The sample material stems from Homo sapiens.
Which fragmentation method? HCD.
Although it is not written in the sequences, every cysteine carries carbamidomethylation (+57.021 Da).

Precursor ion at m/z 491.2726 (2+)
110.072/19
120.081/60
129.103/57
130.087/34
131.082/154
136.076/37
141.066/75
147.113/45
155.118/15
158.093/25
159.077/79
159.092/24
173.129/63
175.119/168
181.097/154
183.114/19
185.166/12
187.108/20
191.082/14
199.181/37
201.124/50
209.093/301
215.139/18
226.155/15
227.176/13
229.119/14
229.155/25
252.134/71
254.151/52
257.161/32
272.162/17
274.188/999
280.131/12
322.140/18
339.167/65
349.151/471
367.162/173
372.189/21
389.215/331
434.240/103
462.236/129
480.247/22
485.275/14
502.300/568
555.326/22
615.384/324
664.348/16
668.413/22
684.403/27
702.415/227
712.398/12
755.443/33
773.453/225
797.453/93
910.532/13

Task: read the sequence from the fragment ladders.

Precursor m/z = 491.2726, charge = 2+, neutral mass = 980.531 Da.

Beginning at water plus a proton (19.018), read the y ions from the C-terminus:
y1 175.119: +156.101 = R
y2 274.188: +99.069 = V
y3 389.215: +115.027 = D
y4 502.300: +113.085 = L/I
y5 615.384: +113.084 = L/I
y6 702.415: +87.031 = S
y7 773.453: +71.038 = A
Final y -> MH+: 208.08 = maybe A + H; order not shown

b series, N-terminal end first, starting from the mass of a proton (1.007):
b2 209.093: +208.086 = maybe A + H; order not shown
b3 280.131: +71.038 = A
b4 367.162: +87.031 = S
b5 480.247: +113.085 = L/I

What the steps support is [gap 208.086]ASLLDVR; they leave the rest open. L is written for L/I.

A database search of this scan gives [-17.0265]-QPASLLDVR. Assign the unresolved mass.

The gap of 208.086 is [-17.0265]-QP, calculated 208.085.
Whole peptide: calculated 980.529 Da, measured 980.531.

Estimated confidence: 99%
Ions assigned:
274.188	y2
502.300	y4
349.151	b4-18
389.215	y3
615.384	y5
209.093	b2
702.415	y6
773.453	y7
367.162	b4
175.119	y1
181.097	a2
131.082	internal-AS-28
462.236	b5-18
159.077	internal-AS
141.066	internal-AS-18
252.134	a3
339.167	a4
173.129	internal-SL-28
254.151	internal-ASL-18
201.124	internal-SL
199.181	internal-LL-28
755.443	y7-18
257.161	y2-17
684.403	y6-18
158.093	y1-17
480.247	b5
372.189	y3-17
183.114	internal-SL-18
272.162	internal-ASL
485.275	y4-17
191.082	b2-18
229.119	internal-LD
227.176	internal-LL
280.131	b3